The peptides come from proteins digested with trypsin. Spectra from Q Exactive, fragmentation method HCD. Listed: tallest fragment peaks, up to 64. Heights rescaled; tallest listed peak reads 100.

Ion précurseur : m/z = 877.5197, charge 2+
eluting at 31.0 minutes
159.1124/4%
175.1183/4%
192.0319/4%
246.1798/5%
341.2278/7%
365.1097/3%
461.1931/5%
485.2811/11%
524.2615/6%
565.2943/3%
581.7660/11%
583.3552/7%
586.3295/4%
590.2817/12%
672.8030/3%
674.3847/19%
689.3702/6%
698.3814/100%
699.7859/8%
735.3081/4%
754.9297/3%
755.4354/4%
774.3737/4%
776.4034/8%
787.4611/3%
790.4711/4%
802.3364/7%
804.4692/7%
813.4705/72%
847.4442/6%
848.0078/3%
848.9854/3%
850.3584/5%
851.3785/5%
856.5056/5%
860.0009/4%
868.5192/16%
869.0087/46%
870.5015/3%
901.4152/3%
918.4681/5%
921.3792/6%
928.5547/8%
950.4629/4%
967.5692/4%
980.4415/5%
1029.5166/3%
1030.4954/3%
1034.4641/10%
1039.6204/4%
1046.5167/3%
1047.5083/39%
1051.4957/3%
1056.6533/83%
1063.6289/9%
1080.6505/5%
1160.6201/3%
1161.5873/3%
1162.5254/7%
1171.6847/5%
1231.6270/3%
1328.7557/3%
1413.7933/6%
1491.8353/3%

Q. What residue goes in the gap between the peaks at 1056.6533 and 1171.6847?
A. The step is 115.0314; aspartate (D) has residue mass 115.0269 and matches it.

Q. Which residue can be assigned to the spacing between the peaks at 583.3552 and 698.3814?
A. The interval measures 115.0262 and matches aspartate (D), residue mass 115.0269.

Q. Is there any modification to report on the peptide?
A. None.

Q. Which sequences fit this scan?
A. ALRLEDLRIPPAYVK (0.99)

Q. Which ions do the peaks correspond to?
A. y2+ (246.1798); y6+ (674.3847); y7+ (787.4611); y9+ (1056.6533); y10+ (1171.6847); y12+ (1413.7933); b3+ (341.2278); b5+ (583.3552); b6+ (698.3814); b8+ (967.5692); b9+ (1080.6505); b13++ (754.9297); b14++ (804.4692); y9-NH3+ (1039.6204); b9-NH3+ (1063.6289); b12-NH3+ (1328.7557); b13-NH3+ (1491.8353); prec-H2O++ (868.5192); prec-NH3++ (869.0087); b13++ 13C (755.4354)

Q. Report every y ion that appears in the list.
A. y2, y6, y7, y9, y10 and y12.

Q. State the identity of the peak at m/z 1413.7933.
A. What appears at m/z 1413.7933 is y12+, namely the last 12 residues (LEDLRIPPAYVK), charge 1+.